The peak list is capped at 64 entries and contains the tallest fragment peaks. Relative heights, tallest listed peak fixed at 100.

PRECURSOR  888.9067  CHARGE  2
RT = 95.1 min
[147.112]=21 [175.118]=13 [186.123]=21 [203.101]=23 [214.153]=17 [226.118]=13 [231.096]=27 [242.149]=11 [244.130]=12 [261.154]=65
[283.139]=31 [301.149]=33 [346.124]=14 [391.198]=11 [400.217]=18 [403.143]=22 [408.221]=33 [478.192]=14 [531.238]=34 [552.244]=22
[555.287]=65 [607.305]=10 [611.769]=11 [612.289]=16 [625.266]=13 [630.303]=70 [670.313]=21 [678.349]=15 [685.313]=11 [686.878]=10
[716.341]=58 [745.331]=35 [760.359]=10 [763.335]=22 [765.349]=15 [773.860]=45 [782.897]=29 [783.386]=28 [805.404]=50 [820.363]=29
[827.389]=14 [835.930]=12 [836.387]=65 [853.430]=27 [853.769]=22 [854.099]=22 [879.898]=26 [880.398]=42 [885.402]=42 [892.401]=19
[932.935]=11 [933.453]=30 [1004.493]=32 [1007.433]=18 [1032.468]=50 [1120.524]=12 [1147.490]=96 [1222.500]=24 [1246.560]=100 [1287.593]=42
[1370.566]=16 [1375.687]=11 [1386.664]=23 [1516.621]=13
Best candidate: TEDGKVDFSQDFFNK (very strong)
Modified residues: none
Molecular formula: C79H113N19O28
Calculated mass: 1775.8002 Da
Mass error: -0.8 ppm
Share of listed intensity explained: 60%
Bond coverage: 12 of 14
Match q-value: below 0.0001
Order taken from the database: T1-E2, S9-Q10
Identified fragments: 147.112 y1 | 186.123 int(GK) | 203.101 a2 | 231.096 b2 | 244.130 y2-17 | 261.154 y2 | 301.149 int(DGK) | 346.124 b3 | 391.198 y3-17 | 400.217 int(DGKV) | 403.143 b4 | 408.221 y3 | 478.192 int(DFSQ) | 531.238 b5 | 555.287 y4 | 612.289 b6-18 | 630.303 b6 | 670.313 y5 | 716.341 y12^2 | 745.331 b7 | 765.349 y13-17^2 | 773.860 y13^2 | 879.898 precursor-18^2 | 880.398 precursor-17^2 | 885.402 y7 | 892.401 b8 | 1032.468 y8 | 1147.490 y9 | 1222.500 b11 | 1246.560 y10

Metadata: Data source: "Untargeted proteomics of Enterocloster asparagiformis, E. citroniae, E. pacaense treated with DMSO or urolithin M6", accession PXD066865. The sample: material: cell lysate; treatment: vehicle (DMSO); time: 4 h. Cleavage enzyme: trypsin. Spectrometer: Orbitrap Fusion.